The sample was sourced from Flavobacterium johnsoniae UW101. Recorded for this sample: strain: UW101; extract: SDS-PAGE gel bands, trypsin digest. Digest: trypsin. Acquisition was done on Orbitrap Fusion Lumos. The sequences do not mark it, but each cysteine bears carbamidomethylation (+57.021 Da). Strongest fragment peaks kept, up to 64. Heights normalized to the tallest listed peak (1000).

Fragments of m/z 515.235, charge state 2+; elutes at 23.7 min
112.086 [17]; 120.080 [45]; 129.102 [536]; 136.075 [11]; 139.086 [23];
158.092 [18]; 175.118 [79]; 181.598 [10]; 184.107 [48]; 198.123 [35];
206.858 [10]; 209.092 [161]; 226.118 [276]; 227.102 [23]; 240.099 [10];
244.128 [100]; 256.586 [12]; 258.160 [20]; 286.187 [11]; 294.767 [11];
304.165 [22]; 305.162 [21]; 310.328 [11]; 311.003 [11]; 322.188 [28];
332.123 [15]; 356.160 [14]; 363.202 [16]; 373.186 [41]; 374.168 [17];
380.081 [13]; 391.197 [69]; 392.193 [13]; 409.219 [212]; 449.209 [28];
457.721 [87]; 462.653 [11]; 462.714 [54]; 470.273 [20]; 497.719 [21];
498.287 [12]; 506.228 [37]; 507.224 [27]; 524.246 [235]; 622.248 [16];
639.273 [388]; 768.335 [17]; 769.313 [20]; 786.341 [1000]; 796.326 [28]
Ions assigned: 175.118 y1, 322.188 y2, 409.219 y3, 524.246 y4, 639.273 y5, 786.341 y6, 457.721 y7^2, 244.128 b2, 391.197 b3, 506.228 b4, 158.092 y1-17, 305.162 y2-17, 392.193 y3-17, 507.224 y4-17, 622.248 y5-17, 768.335 y6-18, 769.313 y6-17, 449.209 y7-17^2, 226.118 b2-18, 227.102 b2-17, 373.186 b3-18, 374.168 b3-17, 363.202 a3, 112.086 imm R-17, 120.080 imm F
Sequence: DKFDDSFR
Assignment confidence: 0.99
Mods: none; Calculated monoisotopic mass: 1028.4563 Da; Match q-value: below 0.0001; From protein: YD repeat protein (Fjoh_0606, A5FMC0); Position in protein: 1529-1536; Neutral mass: 1028.455 Da; Residues whose order the peaks leave open: none